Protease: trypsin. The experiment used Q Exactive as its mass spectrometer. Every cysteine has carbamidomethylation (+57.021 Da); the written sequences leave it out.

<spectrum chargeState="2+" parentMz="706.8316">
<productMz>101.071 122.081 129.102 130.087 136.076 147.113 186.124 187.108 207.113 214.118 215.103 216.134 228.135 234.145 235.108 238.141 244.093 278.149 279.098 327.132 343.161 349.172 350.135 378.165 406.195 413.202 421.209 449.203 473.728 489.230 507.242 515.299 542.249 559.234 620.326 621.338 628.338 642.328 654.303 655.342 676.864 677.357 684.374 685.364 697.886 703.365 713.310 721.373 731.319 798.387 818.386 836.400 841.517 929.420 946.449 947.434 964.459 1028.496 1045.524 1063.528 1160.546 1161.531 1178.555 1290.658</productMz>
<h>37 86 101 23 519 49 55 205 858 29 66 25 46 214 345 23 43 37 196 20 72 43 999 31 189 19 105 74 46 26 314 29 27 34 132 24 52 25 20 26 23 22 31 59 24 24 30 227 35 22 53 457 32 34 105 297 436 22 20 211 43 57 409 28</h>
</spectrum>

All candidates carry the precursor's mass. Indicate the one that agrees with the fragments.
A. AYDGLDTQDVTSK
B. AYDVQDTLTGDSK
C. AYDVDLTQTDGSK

Candidate B, AYDVQDTLTGDSK.

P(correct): 99%
Assignments: 350.14 is b3 | 207.11 is a2 | 136.08 is immonium Y | 836.40 is y8 | 964.46 is y9 | 1178.56 is y11 | 235.11 is b2 | 507.24 is y5 | 947.43 is y9-NH3 | 721.37 is y7 | 234.15 is y2 | 1063.53 is y10 | 187.11 is internal DV-CO | 279.10 is internal YD | 406.20 is y4 | 620.33 is y6 | 421.21 is a4 | 946.45 is y9-H2O | 129.10 is y1-H2O | 449.20 is b4 | 343.16 is internal DVQ | 215.10 is internal DV | 1161.53 is y11-NH3 | 818.39 is y8-H2O | 147.11 is y1 | 228.14 is internal VQ | 473.73 is y9-H2O++ | 244.09 is internal QD | 1160.55 is y11-H2O | 349.17 is y3 | 101.07 is immonium Q | 378.17 is internal YDV | 489.23 is y5-H2O | 216.13 is y2-H2O | 703.37 is y7-H2O | 130.09 is y1-NH3 | 1045.52 is y10-H2O